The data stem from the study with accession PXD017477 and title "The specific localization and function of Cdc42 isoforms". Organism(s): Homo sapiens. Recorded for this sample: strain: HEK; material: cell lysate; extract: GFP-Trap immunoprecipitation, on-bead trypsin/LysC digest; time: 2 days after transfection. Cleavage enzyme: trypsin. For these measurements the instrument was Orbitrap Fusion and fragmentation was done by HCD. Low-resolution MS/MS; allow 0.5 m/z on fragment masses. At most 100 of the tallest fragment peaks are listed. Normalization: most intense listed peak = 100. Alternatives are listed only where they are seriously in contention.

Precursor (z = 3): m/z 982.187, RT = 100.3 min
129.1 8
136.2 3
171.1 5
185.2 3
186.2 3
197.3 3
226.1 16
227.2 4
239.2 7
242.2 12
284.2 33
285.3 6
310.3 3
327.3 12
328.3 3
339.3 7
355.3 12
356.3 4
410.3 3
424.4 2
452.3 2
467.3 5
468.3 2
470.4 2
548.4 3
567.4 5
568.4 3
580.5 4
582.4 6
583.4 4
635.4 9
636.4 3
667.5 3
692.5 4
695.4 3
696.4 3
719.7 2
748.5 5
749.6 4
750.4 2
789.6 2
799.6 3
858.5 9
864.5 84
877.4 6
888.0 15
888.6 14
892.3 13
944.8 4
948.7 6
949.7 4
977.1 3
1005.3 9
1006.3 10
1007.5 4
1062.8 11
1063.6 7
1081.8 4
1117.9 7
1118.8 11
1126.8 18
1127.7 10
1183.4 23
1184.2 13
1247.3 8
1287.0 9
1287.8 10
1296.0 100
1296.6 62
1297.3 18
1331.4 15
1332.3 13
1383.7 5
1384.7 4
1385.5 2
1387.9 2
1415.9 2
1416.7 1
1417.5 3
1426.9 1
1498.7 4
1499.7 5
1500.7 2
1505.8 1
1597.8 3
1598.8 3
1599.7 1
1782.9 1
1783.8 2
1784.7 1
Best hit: LGIAPQIQDLLGKVDFTEEEISNMRK
Confidence: 0.99
Modified residues: none; Molecular formula: C129H214N34O42S; Monoisotopic mass: 2943.5376 Da; Bonds covered: 18 of 25; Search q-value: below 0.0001; Protein match: Ras GTPase-activating-like protein IQGAP2 (IQGAP2, Q13576); Species: Homo sapiens; Observed mass: 2943.539 Da; Residues the ladder does not order: L1-G2, G12-K13, F16-E18, N23-K26
Fragment matches: 129.1 y1-H2O+ | 171.1 b2+ | 284.2 b3+ | 327.3 a4+ | 355.3 b4+ | 424.4 a5+ | 452.3 b5+ | 548.4 y4+ | 580.5 b6+ | 635.4 y5+ | 636.4 y5+ 13C | 692.5 y11++ | 748.5 y6+ | 799.6 y13++ | 864.5 y22+++ | 877.4 y7+ | 888.0 y23+++ | 892.3 y15++ | 948.7 y16++ | 1005.3 y17++ | 1006.3 y8+ | 1007.5 y8+ 13C | 1062.8 y18++ | 1126.8 y19++ | 1183.4 y20++ | 1287.0 y22-H2O++ or y22-NH3++ | 1296.0 y22++ | 1331.4 y23++ | 1383.7 y11+ | 1384.7 y11+ 13C | 1387.9 y24++ | 1498.7 y12+ | 1499.7 y12+ 13C | 1597.8 y13+ | 1598.8 y13+ 13C | 1782.9 y15+ | 1783.8 y15+ 13C